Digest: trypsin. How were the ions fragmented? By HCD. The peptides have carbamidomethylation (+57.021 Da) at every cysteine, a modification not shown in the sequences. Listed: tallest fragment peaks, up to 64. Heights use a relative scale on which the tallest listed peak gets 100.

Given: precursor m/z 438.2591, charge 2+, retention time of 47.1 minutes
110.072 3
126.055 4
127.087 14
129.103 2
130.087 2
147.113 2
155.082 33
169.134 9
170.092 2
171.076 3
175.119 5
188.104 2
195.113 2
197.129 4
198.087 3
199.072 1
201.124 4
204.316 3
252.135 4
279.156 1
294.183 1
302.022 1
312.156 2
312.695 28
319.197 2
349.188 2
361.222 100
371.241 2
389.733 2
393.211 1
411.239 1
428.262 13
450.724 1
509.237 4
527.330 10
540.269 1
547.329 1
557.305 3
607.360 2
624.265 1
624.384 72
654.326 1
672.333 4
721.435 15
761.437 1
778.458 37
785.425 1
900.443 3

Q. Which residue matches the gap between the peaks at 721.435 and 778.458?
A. The gap equals 57.023 and corresponds to glycine (G), which has a residue mass of 57.021.

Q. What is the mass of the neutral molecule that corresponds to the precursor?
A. Taking the proton mass 1.00728 off the m/z and then multiplying by 2 gives 874.504 Da.

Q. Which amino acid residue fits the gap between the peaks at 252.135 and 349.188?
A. The gap amounts to 97.053; the matching residue is proline (P) at residue mass 97.053.

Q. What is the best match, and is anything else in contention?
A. PGPPVGPVR
Match confidence: 99%
Other contenders: nothing close

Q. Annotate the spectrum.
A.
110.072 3 ?
126.055 4 ?
127.087 14 a2
129.103 2 ?
130.087 2 ?
147.113 2 ?
155.082 33 b2
169.134 9 internal PV-CO
170.092 2 ?
171.076 3 ?
175.119 5 y1
188.104 2 ?
195.113 2 internal PP
197.129 4 internal PV
198.087 3 ?
199.072 1 ?
201.124 4 ?
204.316 3 ?
252.135 4 b3
279.156 1 ?
294.183 1 internal PPV
302.022 1 ?
312.156 2 ?
312.695 28 y6++
319.197 2 ?
349.188 2 b4
361.222 100 y7++
371.241 2 y3
389.733 2 y8++
393.211 1 ?
411.239 1 y4-NH3
428.262 13 y4
450.724 1 ?
509.237 4 ?
527.330 10 y5
540.269 1 ?
547.329 1 internal PPVGPV
557.305 3 ?
607.360 2 y6-NH3
624.265 1 ?
624.384 72 y6
654.326 1 ?
672.333 4 ?
721.435 15 y7
761.437 1 y8-NH3
778.458 37 y8
785.425 1 ?
900.443 3 ?

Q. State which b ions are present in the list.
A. b2, b3 and b4.

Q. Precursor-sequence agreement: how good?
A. By calculation the m/z is 438.2585, which means an error of +1.3 ppm.

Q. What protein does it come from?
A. Titin (TTN, Q8WZ42), residues 25332 to 25340.

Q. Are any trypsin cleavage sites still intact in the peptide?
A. No missed cleavages.